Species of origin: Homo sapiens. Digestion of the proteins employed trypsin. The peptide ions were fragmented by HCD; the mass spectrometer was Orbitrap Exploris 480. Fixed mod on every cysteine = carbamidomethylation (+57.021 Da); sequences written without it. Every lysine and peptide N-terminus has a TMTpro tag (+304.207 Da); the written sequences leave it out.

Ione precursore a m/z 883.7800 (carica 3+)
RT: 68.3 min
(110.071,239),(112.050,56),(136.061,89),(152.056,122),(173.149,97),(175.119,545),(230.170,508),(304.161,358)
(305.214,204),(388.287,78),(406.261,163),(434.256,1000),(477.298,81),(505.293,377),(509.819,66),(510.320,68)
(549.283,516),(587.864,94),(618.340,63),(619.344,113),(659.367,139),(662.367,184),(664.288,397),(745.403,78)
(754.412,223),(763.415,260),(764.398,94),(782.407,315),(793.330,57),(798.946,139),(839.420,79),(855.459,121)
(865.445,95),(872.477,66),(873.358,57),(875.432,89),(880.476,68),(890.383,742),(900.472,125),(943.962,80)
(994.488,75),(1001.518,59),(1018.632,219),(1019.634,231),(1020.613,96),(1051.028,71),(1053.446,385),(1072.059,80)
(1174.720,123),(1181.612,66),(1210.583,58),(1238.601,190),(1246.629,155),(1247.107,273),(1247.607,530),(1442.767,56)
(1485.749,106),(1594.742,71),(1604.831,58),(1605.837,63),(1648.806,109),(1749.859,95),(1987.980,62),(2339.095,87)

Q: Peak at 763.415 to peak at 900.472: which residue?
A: With a residue mass of 137.059, histidine (H) matches the gap of 137.057.

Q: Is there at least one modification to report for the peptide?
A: No.

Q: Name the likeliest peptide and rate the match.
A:
  EDITHTYKYPEGSSEER | 99%

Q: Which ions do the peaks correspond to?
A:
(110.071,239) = immonium H,(112.050,56) = none,(136.061,89) = none,(152.056,122) = none,(173.149,97) = none,(175.119,545) = y1,(230.170,508) = none,(304.161,358) = y2
(305.214,204) = cleaved tag,(388.287,78) = none,(406.261,163) = a1,(434.256,1000) = b1,(477.298,81) = none,(505.293,377) = none,(509.819,66) = none,(510.320,68) = none
(549.283,516) = b2,(587.864,94) = none,(618.340,63) = none,(619.344,113) = none,(659.367,139) = none,(662.367,184) = b3,(664.288,397) = y6,(745.403,78) = b4-H2O
(754.412,223) = none,(763.415,260) = b4,(764.398,94) = none,(782.407,315) = none,(793.330,57) = y7,(798.946,139) = b8++,(839.420,79) = none,(855.459,121) = none
(865.445,95) = none,(872.477,66) = a5,(873.358,57) = y8-NH3,(875.432,89) = y12++,(880.476,68) = b9++,(890.383,742) = y8,(900.472,125) = b5,(943.962,80) = y13++
(994.488,75) = y14++,(1001.518,59) = b6,(1018.632,219) = none,(1019.634,231) = none,(1020.613,96) = none,(1051.028,71) = y15++,(1053.446,385) = y9,(1072.059,80) = none
(1174.720,123) = none,(1181.612,66) = none,(1210.583,58) = none,(1238.601,190) = none,(1246.629,155) = none,(1247.107,273) = none,(1247.607,530) = none,(1442.767,56) = none
(1485.749,106) = y10,(1594.742,71) = none,(1604.831,58) = none,(1605.837,63) = none,(1648.806,109) = y11,(1749.859,95) = y12,(1987.980,62) = y14,(2339.095,87) = none

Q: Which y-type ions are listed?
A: y1, y2, y6, y7, y8, y9, y10, y11, y12, y13, y14 and y15.

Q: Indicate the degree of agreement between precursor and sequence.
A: Referenced to the computed m/z of 883.7811, the error is -1.3 ppm.

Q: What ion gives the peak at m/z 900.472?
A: The peak at m/z 900.472 is assigned to b5, which represents the first 5 residues (EDITH), charge 1+.

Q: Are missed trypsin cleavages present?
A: 1 missed, following K8.